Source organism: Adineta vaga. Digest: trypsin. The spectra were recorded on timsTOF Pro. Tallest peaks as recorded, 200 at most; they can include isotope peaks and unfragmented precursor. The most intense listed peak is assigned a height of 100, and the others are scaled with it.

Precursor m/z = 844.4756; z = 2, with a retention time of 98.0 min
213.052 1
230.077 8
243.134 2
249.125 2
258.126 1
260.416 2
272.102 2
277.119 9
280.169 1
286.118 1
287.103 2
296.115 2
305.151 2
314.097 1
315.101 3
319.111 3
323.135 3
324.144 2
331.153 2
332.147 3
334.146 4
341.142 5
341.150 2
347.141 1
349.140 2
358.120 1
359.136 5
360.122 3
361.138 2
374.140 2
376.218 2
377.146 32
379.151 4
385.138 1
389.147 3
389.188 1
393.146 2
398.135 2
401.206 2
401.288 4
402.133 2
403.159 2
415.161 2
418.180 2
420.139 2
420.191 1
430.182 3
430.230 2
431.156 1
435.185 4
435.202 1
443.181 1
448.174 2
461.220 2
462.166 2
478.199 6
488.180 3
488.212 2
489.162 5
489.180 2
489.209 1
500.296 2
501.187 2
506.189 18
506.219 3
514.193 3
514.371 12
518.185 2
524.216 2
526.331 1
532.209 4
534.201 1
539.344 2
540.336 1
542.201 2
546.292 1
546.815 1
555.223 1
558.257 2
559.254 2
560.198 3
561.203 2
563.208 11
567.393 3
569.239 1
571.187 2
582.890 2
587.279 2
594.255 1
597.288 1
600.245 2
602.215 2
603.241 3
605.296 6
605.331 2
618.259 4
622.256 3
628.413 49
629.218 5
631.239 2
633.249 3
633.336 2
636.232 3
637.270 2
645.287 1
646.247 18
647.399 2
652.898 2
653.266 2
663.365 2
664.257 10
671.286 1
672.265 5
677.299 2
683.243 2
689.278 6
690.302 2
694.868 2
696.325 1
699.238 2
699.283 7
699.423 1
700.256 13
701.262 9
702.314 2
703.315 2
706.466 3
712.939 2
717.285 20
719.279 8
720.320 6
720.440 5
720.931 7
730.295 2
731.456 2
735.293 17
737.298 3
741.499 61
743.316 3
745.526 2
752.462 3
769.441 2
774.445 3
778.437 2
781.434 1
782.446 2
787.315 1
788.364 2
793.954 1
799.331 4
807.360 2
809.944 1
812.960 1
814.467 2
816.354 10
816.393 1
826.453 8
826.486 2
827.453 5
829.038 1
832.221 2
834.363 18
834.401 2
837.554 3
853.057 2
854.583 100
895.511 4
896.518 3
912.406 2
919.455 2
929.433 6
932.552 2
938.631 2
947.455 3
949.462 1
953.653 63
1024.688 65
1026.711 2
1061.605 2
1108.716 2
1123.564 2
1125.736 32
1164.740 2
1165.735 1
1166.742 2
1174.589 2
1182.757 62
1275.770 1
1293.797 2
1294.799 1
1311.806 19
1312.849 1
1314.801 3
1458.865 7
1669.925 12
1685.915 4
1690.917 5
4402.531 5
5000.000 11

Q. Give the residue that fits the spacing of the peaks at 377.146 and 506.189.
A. Measured gap 129.043 versus residue mass 129.043: a match to glutamate (E).

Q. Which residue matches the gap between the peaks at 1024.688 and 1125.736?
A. The spacing of 101.048 matches threonine (T), whose residue mass is 101.048.

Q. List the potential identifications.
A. NDFEGTAVLINLLLR
Confidence: high

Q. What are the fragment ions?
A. y3 = 401.288, y4 = 514.371, y5 = 628.413, y6 = 741.499, y7 = 854.583, y8 = 953.653, y9 = 1024.688, y10 = 1125.736, y11 = 1182.757, y12 = 1311.806, y13 = 1458.865, b2 = 230.077, b3 = 377.146, b4 = 506.189, b5 = 563.208, b6 = 664.257, b7 = 735.293, b8 = 834.363, b9 = 947.455, y7-NH3 = 837.554, y10-NH3 = 1108.716, y11-H2O = 1164.740, y12-H2O = 1293.797, y12-H2O++ = 647.399, y13-H2O++ = 720.931, b2-NH3 = 213.052, b3-H2O = 359.136, b3-NH3 = 360.122, b4-H2O = 488.180, b4-NH3 = 489.162, b6-H2O = 646.247, b7-H2O = 717.285, b8-H2O = 816.354, b9-H2O = 929.433, a9 = 919.455, internal-FE-CO = 249.125, internal-FE = 277.119, internal-FEGT = 435.185, b4-H2O isotope = 489.180, y11-H2O isotope = 1165.735, y11-H2O 2nd isotope = 1166.742, y12-H2O isotope = 1294.799

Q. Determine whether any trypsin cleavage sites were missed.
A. No, none.

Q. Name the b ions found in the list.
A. b2, b3, b4, b5, b6, b7, b8 and b9.